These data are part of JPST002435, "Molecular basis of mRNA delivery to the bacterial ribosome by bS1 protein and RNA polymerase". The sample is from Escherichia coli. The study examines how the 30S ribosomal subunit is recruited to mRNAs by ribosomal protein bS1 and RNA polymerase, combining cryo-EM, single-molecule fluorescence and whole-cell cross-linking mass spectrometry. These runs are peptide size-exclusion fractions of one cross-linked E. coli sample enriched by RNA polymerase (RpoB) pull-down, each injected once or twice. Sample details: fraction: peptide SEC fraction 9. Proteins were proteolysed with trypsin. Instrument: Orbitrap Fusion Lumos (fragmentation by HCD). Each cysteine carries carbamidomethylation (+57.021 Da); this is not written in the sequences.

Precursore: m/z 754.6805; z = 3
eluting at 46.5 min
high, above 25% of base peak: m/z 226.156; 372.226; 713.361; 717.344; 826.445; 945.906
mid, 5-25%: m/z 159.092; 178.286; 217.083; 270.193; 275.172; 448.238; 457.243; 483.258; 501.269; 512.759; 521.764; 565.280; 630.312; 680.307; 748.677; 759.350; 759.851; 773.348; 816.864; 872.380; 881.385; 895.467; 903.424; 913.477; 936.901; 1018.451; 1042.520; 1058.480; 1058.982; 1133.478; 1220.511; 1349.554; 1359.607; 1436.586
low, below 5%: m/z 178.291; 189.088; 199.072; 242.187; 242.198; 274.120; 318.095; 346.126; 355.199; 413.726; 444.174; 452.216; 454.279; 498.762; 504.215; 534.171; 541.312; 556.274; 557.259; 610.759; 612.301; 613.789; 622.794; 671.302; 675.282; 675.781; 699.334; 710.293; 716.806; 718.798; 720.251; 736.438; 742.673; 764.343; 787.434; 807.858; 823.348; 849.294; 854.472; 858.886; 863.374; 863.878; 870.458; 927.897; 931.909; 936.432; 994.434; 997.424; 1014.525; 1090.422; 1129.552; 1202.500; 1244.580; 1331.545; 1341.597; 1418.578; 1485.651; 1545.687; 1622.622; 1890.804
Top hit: RIPSSGDLSESDDWSEEPKQ
Conf.: almost certain, 99%
Also possible: none close
Precursor error: +5.0 ppm
Matched intensity: 90%
Taxon: Escherichia coli
Precursor neutral mass: 2261.020 Da
Fragment matches: y2 = 275.172, y3 = 372.226, y4 = 501.269, y5 = 630.312, y6 = 717.344, y7 = 903.424, y7²⁺ = 452.216, y8 = 1018.451, y9 = 1133.478, y10 = 1220.511, y10²⁺ = 610.759, y11 = 1349.554, y11²⁺ = 675.282, y12 = 1436.586, y12²⁺ = 718.798, b2 = 270.193, b4 = 454.279, b5 = 541.312, b7 = 713.361, b8 = 826.445, b8²⁺ = 413.726, b9 = 913.477, b9²⁺ = 457.243, b10 = 1042.520, b10²⁺ = 521.764, b11 = 1129.552, b11²⁺ = 565.280, b12 = 1244.580, b12²⁺ = 622.794, b13 = 1359.607, b13²⁺ = 680.307, b14 = 1545.687, b14²⁺ = 773.348, b15²⁺ = 816.864, b16²⁺ = 881.385, b17 = 1890.804, b17²⁺ = 945.906, b18²⁺ = 994.434, b19²⁺ = 1058.480, y3-NH3 = 355.199, y4-H2O = 483.258, y5-H2O = 612.301, y6-H2O = 699.334, y10-H2O = 1202.500, y11-H2O = 1331.545, y12-H2O = 1418.578, b9-H2O = 895.467, b9-H2O²⁺ = 448.238, b10-H2O²⁺ = 512.759, b11-H2O²⁺ = 556.274, b12-H2O²⁺ = 613.789, b13-H2O = 1341.597, b13-H2O²⁺ = 671.302, b14-H2O²⁺ = 764.343, b15-H2O²⁺ = 807.858, b16-H2O²⁺ = 872.380, b17-H2O²⁺ = 936.901, a2 = 242.198, a10 = 1014.525, parent-H2O³⁺ = 748.677, int. SE-CO = 189.088, int. SE-H2O = 199.072, int. SE = 217.083, int. PK = 226.156, int. WS = 274.120, int. SDD = 318.095, int. SEE = 346.126, int. PSSGD = 444.174, int. PSSGDL = 557.259, immonium W = 159.092, y11²⁺ M+1 = 675.781, b19²⁺ M+1 = 1058.982